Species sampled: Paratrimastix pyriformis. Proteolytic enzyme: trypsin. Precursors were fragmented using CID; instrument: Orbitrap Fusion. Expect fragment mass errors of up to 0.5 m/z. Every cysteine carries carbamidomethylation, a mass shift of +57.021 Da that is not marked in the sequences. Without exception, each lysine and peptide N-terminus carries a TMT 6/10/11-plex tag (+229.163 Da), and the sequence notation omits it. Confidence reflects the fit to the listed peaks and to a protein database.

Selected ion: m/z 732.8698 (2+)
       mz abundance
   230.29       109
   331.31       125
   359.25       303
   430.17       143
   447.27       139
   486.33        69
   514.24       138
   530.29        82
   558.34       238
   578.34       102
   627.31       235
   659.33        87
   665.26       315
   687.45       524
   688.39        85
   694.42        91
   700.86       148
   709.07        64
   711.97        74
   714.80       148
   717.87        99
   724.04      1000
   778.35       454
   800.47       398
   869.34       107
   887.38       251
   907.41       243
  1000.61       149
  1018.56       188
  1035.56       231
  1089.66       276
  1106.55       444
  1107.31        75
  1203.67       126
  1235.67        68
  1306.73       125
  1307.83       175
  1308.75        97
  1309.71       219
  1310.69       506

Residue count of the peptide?
It has 11 residues.

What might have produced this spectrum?
EAQEISMANSR
Estimated confidence: 0.99

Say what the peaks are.
* 447.27 = y4
* 578.34 = y5
* 665.26 = y6
* 778.35 = y7
* 907.41 = y8
* 1035.56 = y9
* 1106.55 = y10
* 359.25 = b1
* 558.34 = b3
* 687.45 = b4
* 800.47 = b5
* 887.38 = b6
* 1018.56 = b7
* 1089.66 = b8
* 1203.67 = b9
* 1000.61 = b7-H2O
* 331.31 = a1
* 530.29 = a3
* 659.33 = a4
* 430.17 = b2 or y4-NH3
* 724.04 = parent-H2O++
* 688.39 = b4 isotope

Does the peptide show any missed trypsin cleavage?
No site was missed.